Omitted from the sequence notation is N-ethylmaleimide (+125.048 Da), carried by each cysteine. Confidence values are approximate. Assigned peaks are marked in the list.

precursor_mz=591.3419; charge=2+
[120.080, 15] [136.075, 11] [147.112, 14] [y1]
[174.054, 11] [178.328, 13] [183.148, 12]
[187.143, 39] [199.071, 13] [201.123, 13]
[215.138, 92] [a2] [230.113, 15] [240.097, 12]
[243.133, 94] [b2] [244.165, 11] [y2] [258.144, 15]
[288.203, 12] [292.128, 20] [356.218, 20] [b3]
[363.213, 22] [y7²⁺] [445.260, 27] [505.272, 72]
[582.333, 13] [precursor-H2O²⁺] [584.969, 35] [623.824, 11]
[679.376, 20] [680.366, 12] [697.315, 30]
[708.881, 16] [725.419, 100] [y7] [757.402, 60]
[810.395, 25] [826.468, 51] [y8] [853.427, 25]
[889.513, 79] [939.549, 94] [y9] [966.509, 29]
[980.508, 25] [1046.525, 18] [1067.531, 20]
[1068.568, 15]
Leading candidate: LELTPELAAPK (confident)
Modifications: none; Chemical formula: C54H92N12O17; Mass error: -0.9 ppm; Share of listed intensity explained: 42%; Residues whose order the peaks leave open: L1-E2, P5-A9

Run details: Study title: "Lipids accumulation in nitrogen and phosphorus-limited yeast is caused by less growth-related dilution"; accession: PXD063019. Species listed for the study: Yarrowia lipolytica and Rhodotorula toruloides. Recorded for this sample: strain: IFO0880; material: cells; method: label-free data-dependent acquisition, Orbitrap Fusion Lumos. enzyme=trypsin. Fragmentation = HCD.